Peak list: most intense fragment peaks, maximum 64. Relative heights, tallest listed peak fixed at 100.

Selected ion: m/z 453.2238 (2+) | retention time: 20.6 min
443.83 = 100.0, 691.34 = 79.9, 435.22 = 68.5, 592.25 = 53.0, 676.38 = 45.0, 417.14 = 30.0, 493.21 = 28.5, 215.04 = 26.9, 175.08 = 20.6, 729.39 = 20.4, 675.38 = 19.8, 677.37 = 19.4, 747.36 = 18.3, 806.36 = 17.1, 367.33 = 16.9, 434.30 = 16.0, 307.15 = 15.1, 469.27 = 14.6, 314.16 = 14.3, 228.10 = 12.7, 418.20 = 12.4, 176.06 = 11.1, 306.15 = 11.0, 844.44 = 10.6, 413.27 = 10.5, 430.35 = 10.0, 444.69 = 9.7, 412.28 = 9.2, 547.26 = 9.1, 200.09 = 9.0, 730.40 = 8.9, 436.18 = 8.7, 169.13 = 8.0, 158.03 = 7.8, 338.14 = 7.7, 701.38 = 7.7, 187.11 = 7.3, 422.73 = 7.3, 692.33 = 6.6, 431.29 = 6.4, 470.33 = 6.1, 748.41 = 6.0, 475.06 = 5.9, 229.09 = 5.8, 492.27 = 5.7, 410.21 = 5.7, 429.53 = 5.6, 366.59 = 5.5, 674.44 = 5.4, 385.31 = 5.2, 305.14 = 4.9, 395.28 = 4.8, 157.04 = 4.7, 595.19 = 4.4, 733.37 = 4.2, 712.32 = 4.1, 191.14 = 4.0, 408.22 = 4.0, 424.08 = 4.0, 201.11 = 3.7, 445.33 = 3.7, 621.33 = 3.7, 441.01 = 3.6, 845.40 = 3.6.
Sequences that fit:
* VDVVC[Carbamidomethyl]ADK (secure)
Modifications: carbamidomethylation on C5
Calculated mass: 904.4324 Da
Precursor error: +0.7 ppm
Intensity explained: 37%
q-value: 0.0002
Source protein: Calcium-transporting ATPase CtpE (ctpE, P9WPT1)
Location: 295-302
Organism: Mycobacterium tuberculosis
What each peak is: 187.11 is a2 | 215.04 is b2 | 314.16 is b3 | 395.28 is b4-H2O | 413.27 is b4 | 443.83 is parent-H2O²⁺ | 493.21 is y4 | 592.25 is y5 | 691.34 is y6 | 692.33 is y6 M+1 | 806.36 is y7

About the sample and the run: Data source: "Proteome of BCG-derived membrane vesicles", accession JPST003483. organism=Mycobacterium tuberculosis variant bovis BCG. Sample conditions: strain: BCG; material: membrane vesicles; extract: SDS-PAGE in-gel tryptic digest. Protein cleavage by trypsin. What were the spectra measured on? LTQ Orbitrap Velos Pro. Expect fragment mass errors of up to 0.5 m/z.